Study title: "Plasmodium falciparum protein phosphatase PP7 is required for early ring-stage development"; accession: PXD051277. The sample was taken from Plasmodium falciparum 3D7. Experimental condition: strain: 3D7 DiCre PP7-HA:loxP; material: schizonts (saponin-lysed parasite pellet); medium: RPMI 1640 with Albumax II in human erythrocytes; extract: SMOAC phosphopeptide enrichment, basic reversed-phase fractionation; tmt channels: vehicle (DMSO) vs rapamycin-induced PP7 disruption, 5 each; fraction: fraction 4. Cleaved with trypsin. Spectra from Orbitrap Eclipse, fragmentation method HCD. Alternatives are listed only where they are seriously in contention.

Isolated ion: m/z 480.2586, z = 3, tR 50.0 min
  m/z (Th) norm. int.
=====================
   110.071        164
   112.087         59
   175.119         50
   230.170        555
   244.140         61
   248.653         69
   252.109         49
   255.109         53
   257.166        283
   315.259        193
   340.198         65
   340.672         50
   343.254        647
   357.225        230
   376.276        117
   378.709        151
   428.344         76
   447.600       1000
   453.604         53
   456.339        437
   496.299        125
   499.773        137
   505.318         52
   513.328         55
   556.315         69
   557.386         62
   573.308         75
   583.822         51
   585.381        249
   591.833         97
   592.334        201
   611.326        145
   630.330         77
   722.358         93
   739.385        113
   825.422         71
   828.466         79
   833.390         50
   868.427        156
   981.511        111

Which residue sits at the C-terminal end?
R, that is, arginine.

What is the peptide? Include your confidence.
(tmt)-LIEQDRLS(ph)R, 0.99

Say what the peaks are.
m/z 175.119: y1 +R
m/z 343.254: b1 +(tmt)-L
m/z 456.339: b2 +I
m/z 585.381: b3 +E
m/z 828.466: b5 +QD
m/z 244.140: y2-98
m/z 357.225: y3-98
m/z 513.328: y4-98
m/z 257.166: y4-98(2+)
m/z 378.709: y6-98(2+)
m/z 499.773: y8-98(2+)
m/z 315.259: a1
m/z 428.344: a2
m/z 557.386: a3
m/z 447.600: precursor-98(3+)
m/z 112.087: R-17 immonium
m/z 230.170: intact tag

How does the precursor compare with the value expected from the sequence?
With a calculated m/z of 480.2587, the error comes to -0.3 ppm.

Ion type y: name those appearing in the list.
y1.

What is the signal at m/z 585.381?
The peak at m/z 585.381 comes from b3, that is, the first 3 residues (LIE), charge 1+.